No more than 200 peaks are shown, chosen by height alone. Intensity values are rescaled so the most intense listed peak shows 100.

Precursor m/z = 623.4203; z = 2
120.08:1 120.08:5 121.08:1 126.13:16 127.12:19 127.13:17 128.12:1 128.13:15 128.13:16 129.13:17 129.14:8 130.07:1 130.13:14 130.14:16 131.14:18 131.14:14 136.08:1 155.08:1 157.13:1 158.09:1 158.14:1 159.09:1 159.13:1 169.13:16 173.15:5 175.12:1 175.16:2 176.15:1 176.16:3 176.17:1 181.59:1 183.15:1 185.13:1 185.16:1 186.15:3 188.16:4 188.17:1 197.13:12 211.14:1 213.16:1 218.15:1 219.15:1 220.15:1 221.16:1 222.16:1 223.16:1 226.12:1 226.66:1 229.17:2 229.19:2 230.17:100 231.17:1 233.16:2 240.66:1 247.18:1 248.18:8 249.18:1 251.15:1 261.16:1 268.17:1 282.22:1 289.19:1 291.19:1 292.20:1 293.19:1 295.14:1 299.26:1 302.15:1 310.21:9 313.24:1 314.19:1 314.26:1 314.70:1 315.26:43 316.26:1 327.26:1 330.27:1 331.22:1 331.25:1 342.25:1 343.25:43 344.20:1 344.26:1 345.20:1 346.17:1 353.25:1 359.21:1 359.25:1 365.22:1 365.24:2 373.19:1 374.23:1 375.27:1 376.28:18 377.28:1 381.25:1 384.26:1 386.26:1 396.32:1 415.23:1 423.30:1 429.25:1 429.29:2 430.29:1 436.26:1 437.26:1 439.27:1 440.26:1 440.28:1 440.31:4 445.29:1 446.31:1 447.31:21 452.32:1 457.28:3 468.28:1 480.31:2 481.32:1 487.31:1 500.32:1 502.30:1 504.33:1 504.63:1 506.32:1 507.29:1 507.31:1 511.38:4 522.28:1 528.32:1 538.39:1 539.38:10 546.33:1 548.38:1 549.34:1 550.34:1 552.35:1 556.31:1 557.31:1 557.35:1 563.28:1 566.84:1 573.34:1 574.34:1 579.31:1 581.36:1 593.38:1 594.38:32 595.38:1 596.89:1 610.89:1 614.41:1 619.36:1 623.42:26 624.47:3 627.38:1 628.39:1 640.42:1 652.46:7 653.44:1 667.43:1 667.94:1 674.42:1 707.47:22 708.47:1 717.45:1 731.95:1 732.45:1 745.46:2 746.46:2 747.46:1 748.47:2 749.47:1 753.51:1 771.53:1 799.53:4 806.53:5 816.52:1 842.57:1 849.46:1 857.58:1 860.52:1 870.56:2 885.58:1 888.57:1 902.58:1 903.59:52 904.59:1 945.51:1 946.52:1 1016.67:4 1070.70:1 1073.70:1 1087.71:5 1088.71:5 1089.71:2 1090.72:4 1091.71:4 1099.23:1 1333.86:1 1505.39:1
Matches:
  (tmt)-LPVIFAK(tmt): 0.99
Mods: a TMT 6/10/11-plex tag on the N-terminus and a TMT 6/10/11-plex tag on K7
Molecular formula: C56[13C]8H106N10[15N]2O12
Theoretical neutral mass: 1244.8262 Da
Bonds covered: 6 of 6
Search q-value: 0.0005
Organism: Rattus norvegicus
Precursor neutral mass: 1244.826 Da
Order not shown by the fragments: none
Peak annotations:
* 120.08 = Imm-F
* 121.08 = Imm-F isotope
* 126.13 = reporter ion
* 127.12 = reporter ion
* 127.13 = reporter ion
* 128.12 = reporter ion
* 128.13 = reporter ion
* 128.13 = reporter ion
* 129.13 = reporter ion
* 129.14 = reporter ion
* 130.13 = reporter ion
* 130.14 = reporter ion
* 131.14 = reporter ion
* 131.14 = reporter ion
* 169.13 = PV-CO internal
* 185.16 = VI-CO internal
* 197.13 = PV internal
* 213.16 = VI internal
* 230.17 = intact tag
* 231.17 = intact tag isotope
* 233.16 = IF-CO internal
* 261.16 = IF internal
* 310.21 = PVI internal
* 315.26 = a1
* 316.26 = a1 isotope
* 343.25 = b1
* 344.26 = b1 isotope
* 359.25 = y1-NH3
* 376.28 = y1
* 377.28 = y1 isotope
* 440.31 = b2
* 447.31 = y2
* 457.28 = PVIF internal
* 511.38 = a3
* 528.32 = PVIFA internal
* 539.38 = b3
* 594.38 = y3
* 595.38 = y3 isotope
* 614.41 = p-H2O++
* 623.42 = p++
* 624.47 = a4
* 652.46 = b4
* 707.47 = y4
* 708.47 = y4 isotope
* 771.53 = a5
* 799.53 = b5
* 806.53 = y5
* 842.57 = a6
* 870.56 = b6
* 903.59 = y6
* 904.59 = y6 isotope

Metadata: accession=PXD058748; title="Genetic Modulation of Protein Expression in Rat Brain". Organism: Rattus norvegicus. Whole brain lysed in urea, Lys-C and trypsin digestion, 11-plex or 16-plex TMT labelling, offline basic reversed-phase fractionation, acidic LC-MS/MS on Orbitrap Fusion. The sample: material: whole brain. Proteolysis was carried out with trypsin. Setup: Orbitrap Fusion, HCD.